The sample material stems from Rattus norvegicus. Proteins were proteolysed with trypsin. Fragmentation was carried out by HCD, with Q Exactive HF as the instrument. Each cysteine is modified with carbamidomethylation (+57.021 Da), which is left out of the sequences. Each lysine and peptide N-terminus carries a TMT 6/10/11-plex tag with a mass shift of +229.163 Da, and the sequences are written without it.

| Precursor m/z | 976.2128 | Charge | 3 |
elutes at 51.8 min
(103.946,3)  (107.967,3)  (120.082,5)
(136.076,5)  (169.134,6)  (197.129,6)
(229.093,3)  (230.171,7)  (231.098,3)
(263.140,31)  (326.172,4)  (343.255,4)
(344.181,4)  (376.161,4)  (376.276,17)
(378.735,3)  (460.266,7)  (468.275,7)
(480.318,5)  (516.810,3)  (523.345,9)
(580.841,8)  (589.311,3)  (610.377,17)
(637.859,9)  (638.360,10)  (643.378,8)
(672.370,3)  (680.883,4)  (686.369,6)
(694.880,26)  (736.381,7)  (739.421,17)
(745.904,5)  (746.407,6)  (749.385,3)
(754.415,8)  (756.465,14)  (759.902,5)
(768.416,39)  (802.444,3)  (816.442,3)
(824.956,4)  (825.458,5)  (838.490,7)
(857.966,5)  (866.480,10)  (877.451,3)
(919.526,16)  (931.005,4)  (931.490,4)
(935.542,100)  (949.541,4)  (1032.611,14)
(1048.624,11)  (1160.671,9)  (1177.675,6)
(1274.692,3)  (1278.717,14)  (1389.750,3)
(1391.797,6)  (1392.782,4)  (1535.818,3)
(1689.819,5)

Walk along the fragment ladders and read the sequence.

The precursor appears at m/z 976.2128 with charge 3+; its neutral mass is 2925.617 Da.

y ladder, read from the C-terminal end, beginning with water plus a proton (19.018):
y1 376.276: +357.258 = K(+229.16)
y2 523.345: +147.069 = F
y3 610.377: +87.032 = S
y4 739.421: +129.044 = E
y5 838.490: +99.069 = V
y6 935.542: +97.052 = P
y7 1048.624: +113.082 = L/I
y8 1177.675: +129.051 = E
y9 1278.717: +101.042 = T
y10 1391.797: +113.080 = L/I
Subtracting the last y ion from MH+: 1534.83 = residues not identified by this step

Starting from a proton (1.007), the b series reads from the N-terminus:
b1 343.255: +342.248 = L/I with the terminal +229.16
b2 480.318: +137.063 = H
b3 643.378: +163.060 = Y
b4 756.465: +113.087 = L/I
b5 919.526: +163.061 = Y
b6 1032.611: +113.085 = L/I
b7 1160.671: +128.060 = Q
b ion 1535.818: +375.147 = residues not identified by this step

The steps fix LHYLYLQ[375.147 Da]LTELPVESFK, where a mass stands for residues that they leave open. Leu and Ile weigh the same, so both are written L.

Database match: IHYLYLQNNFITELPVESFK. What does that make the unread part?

NNF weighs 375.154, for the gap of 375.147.
Its calculated mass is 2925.605 Da, and the precursor gives 2925.617.

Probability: 99%
Labelled peaks:
- y6, 935.542
- b10++, 768.416
- b9++, 694.880
- y3, 610.377
- y1, 376.276
- y4, 739.421
- b5, 919.526
- y9, 1278.717
- b4, 756.465
- b6, 1032.611
- y7, 1048.624
- b8++ isotope, 638.360
- b12-H2O++, 866.480
- b8++, 637.859
- y2, 523.345
- b7, 1160.671
- b3, 643.378
- b7++, 580.841
- y6++, 468.275
- y5, 838.490
- intact tag, 230.171
- b5++, 460.266
- PV-CO internal, 169.134
- PV internal, 197.129
- y8, 1177.675
- b9-NH3++, 686.369
- y10, 1391.797
- b10-NH3++, 759.902
- imm. Y, 136.076
- b2, 480.318
- imm. F, 120.082
- b11++ isotope, 825.458
- b13-NH3++, 931.490
- PVE internal, 326.172
- b11++, 824.956
- b1, 343.255
- ITE internal, 344.181
- b13-H2O++, 931.005
- NNF internal, 376.161
- b4++, 378.735
- NN internal, 229.093
- b10, 1535.818
- b11-NH3++, 816.442
- b6++, 516.810
- TE internal, 231.098